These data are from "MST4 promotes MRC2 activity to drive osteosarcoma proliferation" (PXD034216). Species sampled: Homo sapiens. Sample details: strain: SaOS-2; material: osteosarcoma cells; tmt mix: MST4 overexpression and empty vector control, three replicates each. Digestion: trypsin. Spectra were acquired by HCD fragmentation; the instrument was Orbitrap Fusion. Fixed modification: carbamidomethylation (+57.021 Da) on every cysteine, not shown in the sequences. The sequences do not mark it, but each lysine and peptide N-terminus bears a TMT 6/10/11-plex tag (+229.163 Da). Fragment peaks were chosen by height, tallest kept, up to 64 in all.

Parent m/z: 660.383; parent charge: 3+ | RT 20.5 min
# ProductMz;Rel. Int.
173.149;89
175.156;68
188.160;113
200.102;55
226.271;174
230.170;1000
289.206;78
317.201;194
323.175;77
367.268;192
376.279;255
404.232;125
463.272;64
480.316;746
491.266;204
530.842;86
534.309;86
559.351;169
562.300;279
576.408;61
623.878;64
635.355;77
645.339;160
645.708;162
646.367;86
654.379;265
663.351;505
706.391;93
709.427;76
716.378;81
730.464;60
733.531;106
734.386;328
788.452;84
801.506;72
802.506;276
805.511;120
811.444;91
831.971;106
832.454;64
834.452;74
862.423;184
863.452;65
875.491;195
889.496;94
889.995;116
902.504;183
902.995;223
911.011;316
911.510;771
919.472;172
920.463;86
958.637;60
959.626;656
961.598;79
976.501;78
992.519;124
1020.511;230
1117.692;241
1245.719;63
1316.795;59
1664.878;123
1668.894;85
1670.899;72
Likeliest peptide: SSSATAQGTPEKK
Assignment confidence: confident, 99%
Monoisotopic mass: 1978.1304 Da
Explained intensity: 61%
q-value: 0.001
Protein match: Protein FAM210A (FAM210A, Q96ND0)
Residues: 97-109
Organism: Homo sapiens
Observed mass: 1978.127 Da
Peptide ends: one end was not made by the enzyme
Residues the ladder does not order: P10-E11
Peak assignments: 376.279 y1, 733.531 y2, 367.268 y2²⁺, 959.626 y4, 480.316 y4²⁺, 530.842 y5²⁺, 1117.692 y6, 559.351 y6²⁺, 1316.795 y8, 709.427 y9²⁺, 788.452 y11²⁺, 831.971 y12²⁺, 317.201 b1, 404.232 b2, 491.266 b3, 562.300 b4, 663.351 b5, 734.386 b6, 919.472 b8, 1020.511 b9, 645.339 b5-H2O, 716.378 b6-H2O, 289.206 a1, 463.272 a3, 534.309 a4, 635.355 a5, 706.391 a6, 992.519 a9, 654.379 precursor-H2O³⁺, 200.102 AQ internal, 230.170 tag ion